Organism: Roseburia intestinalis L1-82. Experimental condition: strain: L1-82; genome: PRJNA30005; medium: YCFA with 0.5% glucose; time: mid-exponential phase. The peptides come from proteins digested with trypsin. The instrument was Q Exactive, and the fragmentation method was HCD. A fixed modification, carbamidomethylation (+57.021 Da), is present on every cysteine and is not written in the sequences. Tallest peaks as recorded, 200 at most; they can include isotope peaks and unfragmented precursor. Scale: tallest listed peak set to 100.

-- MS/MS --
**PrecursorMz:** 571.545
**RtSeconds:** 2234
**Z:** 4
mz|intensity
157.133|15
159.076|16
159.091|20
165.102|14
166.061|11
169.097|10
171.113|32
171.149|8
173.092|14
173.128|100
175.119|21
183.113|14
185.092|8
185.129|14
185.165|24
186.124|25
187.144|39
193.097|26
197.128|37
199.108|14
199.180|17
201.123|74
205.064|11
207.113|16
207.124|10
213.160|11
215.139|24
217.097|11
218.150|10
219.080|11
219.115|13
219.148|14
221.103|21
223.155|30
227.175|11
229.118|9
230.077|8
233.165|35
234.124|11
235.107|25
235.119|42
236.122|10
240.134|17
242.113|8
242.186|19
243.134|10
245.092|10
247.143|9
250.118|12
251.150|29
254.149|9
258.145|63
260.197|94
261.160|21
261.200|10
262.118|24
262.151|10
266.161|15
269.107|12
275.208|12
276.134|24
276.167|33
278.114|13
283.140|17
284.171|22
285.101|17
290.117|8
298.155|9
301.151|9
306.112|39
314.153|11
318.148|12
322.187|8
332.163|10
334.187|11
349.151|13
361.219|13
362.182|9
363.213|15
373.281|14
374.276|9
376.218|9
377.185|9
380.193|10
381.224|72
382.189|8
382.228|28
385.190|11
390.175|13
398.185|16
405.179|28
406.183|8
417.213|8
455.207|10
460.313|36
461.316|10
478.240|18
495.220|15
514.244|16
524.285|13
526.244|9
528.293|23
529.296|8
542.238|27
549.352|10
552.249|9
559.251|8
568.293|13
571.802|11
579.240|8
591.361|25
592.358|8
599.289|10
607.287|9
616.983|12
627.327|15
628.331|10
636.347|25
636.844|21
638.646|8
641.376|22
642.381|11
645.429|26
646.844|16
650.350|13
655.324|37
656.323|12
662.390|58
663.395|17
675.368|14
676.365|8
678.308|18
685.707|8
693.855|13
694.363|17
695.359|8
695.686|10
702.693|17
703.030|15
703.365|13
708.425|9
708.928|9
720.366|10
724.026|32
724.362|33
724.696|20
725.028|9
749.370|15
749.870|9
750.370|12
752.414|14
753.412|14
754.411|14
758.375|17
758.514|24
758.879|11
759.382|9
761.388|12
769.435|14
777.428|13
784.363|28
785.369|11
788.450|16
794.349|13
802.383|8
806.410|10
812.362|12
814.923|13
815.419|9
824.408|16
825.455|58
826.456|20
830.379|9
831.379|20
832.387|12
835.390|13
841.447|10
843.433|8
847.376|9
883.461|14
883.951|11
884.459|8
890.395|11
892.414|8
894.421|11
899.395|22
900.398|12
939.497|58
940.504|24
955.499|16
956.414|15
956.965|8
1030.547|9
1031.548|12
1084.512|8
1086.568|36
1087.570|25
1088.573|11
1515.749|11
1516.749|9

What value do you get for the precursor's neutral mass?
Applying (m/z − 1.00728) × 4 yields 2282.151 Da.

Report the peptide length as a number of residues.
Number of residues: 20.

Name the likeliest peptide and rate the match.
1. ISGIM[Oxidation]HIEN[Deamidated]GKFNYAMSILK [98%]

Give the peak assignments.
173.128 a2, 183.113 b2-H2O, 187.144 y3++, 201.123 b2, 240.134 b3-H2O, 242.186 y2-H2O, 258.145 b3, 260.197 y2, 261.200 y2 isotope, 290.117 internal AMS, 301.151 internal N[Deamidated]GK, 314.153 internal MSI-H2O, 318.148 internal GIM[Oxidation], 332.163 internal MSI, 349.151 internal NYA, 362.182 internal HIE-H2O, 373.281 y3, 380.193 internal HIE, 398.185 internal IM[Oxidation]H, 405.179 internal SGIM[Oxidation], 406.183 internal SGIM[Oxidation] isotope, 455.207 internal GIM[Oxidation]H, 460.313 y4, 461.316 y4 isotope, 495.220 internal HIEN[Deamidated], 526.244 b10-H2O++, 627.327 a6, 628.331 a6 isotope, 636.347 y11++, 636.844 y11++ isotope, 655.324 b6, 656.323 b6 isotope, 662.390 y6, 663.395 y6 isotope, 693.855 y12++, 694.363 y12++ isotope, 724.026 y19+++, 724.362 y19+++ isotope, 724.696 y19+++ 2nd isotope, 725.028 y19+++ 3rd isotope, 749.370 y13-H2O++, 749.870 y13-H2O++ isotope, 750.370 y13-H2O++ 2nd isotope, 758.375 y13++, 758.879 y13++ isotope, 759.382 y13++ 2nd isotope, 802.383 b14-H2O++, 806.410 y14-NH3++, 814.923 y14++, 815.419 y14++ isotope, 825.455 y7, 826.456 y7 isotope, 939.497 y8, 940.504 y8 isotope, 956.965 y16++, 1086.568 y9, 1087.570 y9 isotope, 1088.573 y9 2nd isotope, 1515.749 y13, 1516.749 y13 isotope

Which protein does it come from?
Inosine monophosphate cyclohydrolase-like domain-containing protein (RIL182_03083, A0AAQ2Z8L9), residues 125 to 144 (other genes whose proteins hold it: 1).

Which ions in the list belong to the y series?
y2, y3, y4, y6, y7, y8, y9, y11, y12, y13, y14, y16 and y19.